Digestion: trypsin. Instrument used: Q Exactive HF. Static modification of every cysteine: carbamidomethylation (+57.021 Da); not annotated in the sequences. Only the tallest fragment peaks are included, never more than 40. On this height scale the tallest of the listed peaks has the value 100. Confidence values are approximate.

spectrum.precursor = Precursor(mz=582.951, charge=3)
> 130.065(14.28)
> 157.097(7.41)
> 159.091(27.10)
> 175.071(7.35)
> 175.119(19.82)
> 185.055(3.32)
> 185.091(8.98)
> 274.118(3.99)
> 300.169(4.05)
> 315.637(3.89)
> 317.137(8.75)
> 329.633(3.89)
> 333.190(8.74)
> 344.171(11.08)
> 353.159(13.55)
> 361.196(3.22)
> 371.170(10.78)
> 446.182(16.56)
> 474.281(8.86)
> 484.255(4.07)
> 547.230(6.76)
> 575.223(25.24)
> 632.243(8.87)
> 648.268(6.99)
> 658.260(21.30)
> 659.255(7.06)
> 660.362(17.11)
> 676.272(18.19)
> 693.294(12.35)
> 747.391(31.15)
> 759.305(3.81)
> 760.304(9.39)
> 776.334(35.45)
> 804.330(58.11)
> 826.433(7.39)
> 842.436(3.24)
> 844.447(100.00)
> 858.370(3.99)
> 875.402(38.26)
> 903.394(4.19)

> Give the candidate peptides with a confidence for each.
RCEETQVPSWLWR [near certain]

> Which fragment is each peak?
175.119 → y1
361.196 → y2
474.281 → y3
660.362 → y4
747.391 → y5
844.447 → y6
317.137 → b2
446.182 → b3
575.223 → b4
676.272 → b5
804.330 → b6
903.394 → b7
344.171 → y2-NH3
826.433 → y6-H2O
658.260 → b5-H2O
659.255 → b5-NH3
329.633 → b5-H2O++
547.230 → a4
776.334 → a6
875.402 → a7
157.097 → PS-CO internal
185.091 → PS internal
274.118 → SW internal
300.169 → WL internal
353.159 → PSW-H2O internal
371.170 → PSW internal
484.255 → PSWL internal
159.091 → immonium W

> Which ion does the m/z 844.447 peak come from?
The ion observed at m/z 844.447 is y6. It represents the last 6 residues (PSWLWR), charge 1+.